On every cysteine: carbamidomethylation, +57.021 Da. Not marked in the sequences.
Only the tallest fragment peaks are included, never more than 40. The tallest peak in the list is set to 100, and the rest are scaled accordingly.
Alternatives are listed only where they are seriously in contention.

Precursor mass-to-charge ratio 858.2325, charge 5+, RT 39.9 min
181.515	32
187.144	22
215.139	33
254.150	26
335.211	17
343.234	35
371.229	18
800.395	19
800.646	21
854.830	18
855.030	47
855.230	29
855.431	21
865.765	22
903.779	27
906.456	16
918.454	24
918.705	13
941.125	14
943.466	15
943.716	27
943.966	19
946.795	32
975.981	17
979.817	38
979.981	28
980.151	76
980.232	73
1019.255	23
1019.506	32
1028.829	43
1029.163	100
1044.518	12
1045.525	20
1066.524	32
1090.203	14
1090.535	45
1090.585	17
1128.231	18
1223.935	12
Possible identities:
* LTGVFTGTELALM[Oxidation]VENPYYDERLPAREDKPELNFSQK, probability 90%
Formula: C191H296N48O62S | Bond coverage: 11 of 36 | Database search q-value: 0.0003 | Precursor neutral mass: 4286.126 Da
Marked peaks: 1029.163 y25 3+ M+1, 980.151 y24 3+ M+1, 855.030 precursor-NH3 5+ M+1, 1090.535 y27 3+ M+1, 1028.829 y25 3+, 979.817 y24 3+, 343.234 a4, 215.139 b2, 1066.524 b28 3+, 946.795 y23 3+, 855.230 precursor-NH3 5+ M+2, 903.779 y22 3+, 254.150 b3-H2O, 187.144 a2, 865.765 y21 3+, 855.431 precursor-NH3 5+ M+3, 854.830 precursor-NH3 5+, 371.229 b4, 1090.585 b11, 906.456 b9, 1090.203 y27 3+

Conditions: The sample under study is from Chlamydomonas reinhardtii. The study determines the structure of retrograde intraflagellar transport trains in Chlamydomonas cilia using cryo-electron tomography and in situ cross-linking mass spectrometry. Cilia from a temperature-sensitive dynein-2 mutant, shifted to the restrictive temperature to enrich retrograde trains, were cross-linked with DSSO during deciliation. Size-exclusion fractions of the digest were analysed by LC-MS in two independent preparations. Recorded for this sample: strain: CC-4422 (dhc1b-3, mt+); genotype: dhc1b-3 temperature-sensitive dynein-2 heavy chain mutant; material: cilia; treatment: 34 °C for 10 hours, in situ DSSO cross-linking; medium: Tris-acetate-phosphate (TAP); extract: DSSO cross-linked peptides, size exclusion chromatography fraction; fraction: SEC B2. Proteolysis was carried out with trypsin. Instrument = Orbitrap Eclipse.